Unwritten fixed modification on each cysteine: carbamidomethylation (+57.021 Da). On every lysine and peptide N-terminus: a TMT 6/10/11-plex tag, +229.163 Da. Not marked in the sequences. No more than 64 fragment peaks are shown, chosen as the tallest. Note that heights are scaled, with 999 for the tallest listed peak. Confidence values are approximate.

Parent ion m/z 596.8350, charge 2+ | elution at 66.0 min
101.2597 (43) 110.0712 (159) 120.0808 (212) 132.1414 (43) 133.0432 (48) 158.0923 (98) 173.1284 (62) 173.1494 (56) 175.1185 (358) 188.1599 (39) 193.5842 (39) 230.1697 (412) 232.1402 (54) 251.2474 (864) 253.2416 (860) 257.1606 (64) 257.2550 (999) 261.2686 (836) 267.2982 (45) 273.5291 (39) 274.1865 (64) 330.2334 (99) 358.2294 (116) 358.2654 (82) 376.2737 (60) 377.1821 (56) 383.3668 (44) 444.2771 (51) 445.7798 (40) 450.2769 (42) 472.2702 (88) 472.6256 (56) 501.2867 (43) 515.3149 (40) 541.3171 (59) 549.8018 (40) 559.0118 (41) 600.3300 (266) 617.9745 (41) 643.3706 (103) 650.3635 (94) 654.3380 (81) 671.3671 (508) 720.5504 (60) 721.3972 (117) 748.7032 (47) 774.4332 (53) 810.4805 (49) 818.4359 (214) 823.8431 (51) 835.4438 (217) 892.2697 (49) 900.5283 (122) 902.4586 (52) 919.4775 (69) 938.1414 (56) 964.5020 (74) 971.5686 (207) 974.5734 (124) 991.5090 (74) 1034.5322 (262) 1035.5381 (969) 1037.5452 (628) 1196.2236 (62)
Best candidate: QNAGAFTVR (confident)
Formula: C49[13C]4H86N15[15N]O15
Species: Mytilus galloprovincialis
Marked peaks:
- immonium F, 120.0808
- y1-NH3, 158.0923
- y1, 175.1185
- cleaved tag, 230.1697
- y2-NH3, 257.1606
- y2, 274.1865
- a1, 330.2334
- b1, 358.2294
- GAFT internal, 377.1821
- a2, 444.2771
- b2, 472.2702
- a3, 515.3149
- b4, 600.3300
- a5, 643.3706
- y6, 650.3635
- b5-NH3, 654.3380
- b5, 671.3671
- y7, 721.3972
- b6, 818.4359
- y8, 835.4438
- b7-NH3, 902.4586
- b7, 919.4775

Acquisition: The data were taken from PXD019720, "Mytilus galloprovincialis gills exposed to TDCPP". Sample organism: Mytilus galloprovincialis. The sample: run type: fraction series; material: gills; mixed conditions: control, solvent control (acetone) and TDCPP 10 µg/L at 7 and 28 days; extract: high pH reversed-phase peptide fraction; fraction: fraction 5. Protease: trypsin. Note that the instrument was LTQ Orbitrap Elite.